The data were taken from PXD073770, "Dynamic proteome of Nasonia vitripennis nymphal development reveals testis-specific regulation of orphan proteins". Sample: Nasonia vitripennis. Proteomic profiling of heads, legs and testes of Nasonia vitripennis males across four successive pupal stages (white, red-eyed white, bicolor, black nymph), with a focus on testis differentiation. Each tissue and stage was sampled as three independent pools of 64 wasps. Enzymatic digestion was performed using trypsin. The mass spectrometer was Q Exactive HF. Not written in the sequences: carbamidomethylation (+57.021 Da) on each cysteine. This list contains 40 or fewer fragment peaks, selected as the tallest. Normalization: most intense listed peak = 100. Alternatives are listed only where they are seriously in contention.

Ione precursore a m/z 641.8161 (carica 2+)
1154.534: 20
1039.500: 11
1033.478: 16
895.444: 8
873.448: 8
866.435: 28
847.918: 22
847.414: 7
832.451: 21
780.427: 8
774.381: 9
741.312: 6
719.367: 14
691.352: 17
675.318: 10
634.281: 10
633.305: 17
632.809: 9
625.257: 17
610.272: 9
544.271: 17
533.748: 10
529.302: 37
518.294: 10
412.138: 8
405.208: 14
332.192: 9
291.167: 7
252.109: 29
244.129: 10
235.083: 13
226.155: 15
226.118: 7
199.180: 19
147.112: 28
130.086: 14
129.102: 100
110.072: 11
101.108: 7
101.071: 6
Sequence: KDGSDYVINGSK
Estimated confidence: 99%
Modifications: none
Chemical formula: C54H87N15O21
Theoretical neutral mass: 1281.6201 Da
Mass error: -1.9 ppm
Protein match: Short/branched chain specific acyl-CoA dehydrogenase, mitochondrial (A0A7M7G5K5)
Protein positions: 177-188
Species: Nasonia vitripennis
Precursor neutral mass: 1281.618 Da
Order taken from the database: G3-S4, Y6-V7, G10-S11
Assignments: 147.112 y1 +K, 291.167 y3 +GS, 405.208 y4 +N, 518.294 y5 +I, 780.427 y7 +YV, 895.444 y8 +D, 1039.500 y10 +GS, 1154.534 y11 +D, 244.129 b2 +KD, 129.102 y1-18, 130.086 y1-17, 226.118 b2-18, 101.108 a1, 632.809 precursor-18(2+), 633.305 precursor-17(2+)
Probable co-eluting peptide: NHCVVMPDANK, charge 2, m/z 642.80; its peaks: 252.109 b2, 332.192 y3, 412.138 b3, 544.271 y5, 610.272 b5, 741.312 b6, 774.381 y7, 873.448 y8, 1033.478 y9